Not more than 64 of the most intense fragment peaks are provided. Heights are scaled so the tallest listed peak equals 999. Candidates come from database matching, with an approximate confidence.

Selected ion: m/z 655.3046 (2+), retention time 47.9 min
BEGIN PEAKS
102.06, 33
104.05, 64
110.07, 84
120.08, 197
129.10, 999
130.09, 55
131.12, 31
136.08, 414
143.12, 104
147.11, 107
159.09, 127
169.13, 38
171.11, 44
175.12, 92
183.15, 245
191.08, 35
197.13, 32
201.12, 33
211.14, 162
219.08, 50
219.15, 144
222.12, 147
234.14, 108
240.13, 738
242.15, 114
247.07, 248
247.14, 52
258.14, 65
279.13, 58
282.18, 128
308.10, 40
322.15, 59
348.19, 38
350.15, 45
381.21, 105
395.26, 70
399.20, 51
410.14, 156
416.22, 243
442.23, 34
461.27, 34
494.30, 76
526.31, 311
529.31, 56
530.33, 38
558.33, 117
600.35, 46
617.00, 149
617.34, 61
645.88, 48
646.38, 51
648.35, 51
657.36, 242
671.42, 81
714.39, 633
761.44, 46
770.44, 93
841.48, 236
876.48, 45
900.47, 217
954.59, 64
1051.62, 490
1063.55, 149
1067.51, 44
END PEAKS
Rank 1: MDYWGGALPGSR (prob. 99%)
Modified residues: none
Explained intensity: 33%
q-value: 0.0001
Protein: Neurexin-4 (PSYICH_LOCUS3388, A0A9P0CL03)
Residues: 699-710
Protein's organism: Psylliodes chrysocephalus
Neutral mass: 1308.595 Da
Residues the ladder does not order: M1-D2, P9-S11
Annotated peaks:
BEGIN PEAKS
102.06, 33 (none)
104.05, 64 (imm M)
110.07, 84 (none)
120.08, 197 (none)
129.10, 999 (none)
130.09, 55 (none)
131.12, 31 (none)
136.08, 414 (imm Y)
143.12, 104 (none)
147.11, 107 (none)
159.09, 127 (imm W)
169.13, 38 (none)
171.11, 44 (none)
175.12, 92 (y1)
183.15, 245 (none)
191.08, 35 (none)
197.13, 32 (none)
201.12, 33 (none)
211.14, 162 (none)
219.08, 50 (a2)
219.15, 144 (none)
222.12, 147 (none)
234.14, 108 (none)
240.13, 738 (none)
242.15, 114 (internal GAL)
247.07, 248 (b2)
247.14, 52 (none)
258.14, 65 (none)
279.13, 58 (none)
282.18, 128 (internal ALP)
308.10, 40 (none)
322.15, 59 (none)
348.19, 38 (none)
350.15, 45 (none)
381.21, 105 (none)
395.26, 70 (none)
399.20, 51 (y4-17)
410.14, 156 (b3)
416.22, 243 (y4)
442.23, 34 (y9-17^2+)
461.27, 34 (none)
494.30, 76 (none)
526.31, 311 (none)
529.31, 56 (y5)
530.33, 38 (none)
558.33, 117 (none)
600.35, 46 (y6)
617.00, 149 (none)
617.34, 61 (none)
645.88, 48 (none)
646.38, 51 (none)
648.35, 51 (none)
657.36, 242 (y7)
671.42, 81 (none)
714.39, 633 (y8)
761.44, 46 (none)
770.44, 93 (none)
841.48, 236 (none)
876.48, 45 (none)
900.47, 217 (y9)
954.59, 64 (none)
1051.62, 490 (none)
1063.55, 149 (none)
1067.51, 44 (none)
END PEAKS

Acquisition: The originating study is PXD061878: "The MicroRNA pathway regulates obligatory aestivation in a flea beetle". Taxon: Psylliodes chrysocephalus. Conditions of this sample: material: whole body, adult females (pool of 4). The enzyme used for digestion was trypsin. The mass spectrometer used was Q Exactive, with HCD as the fragmentation method.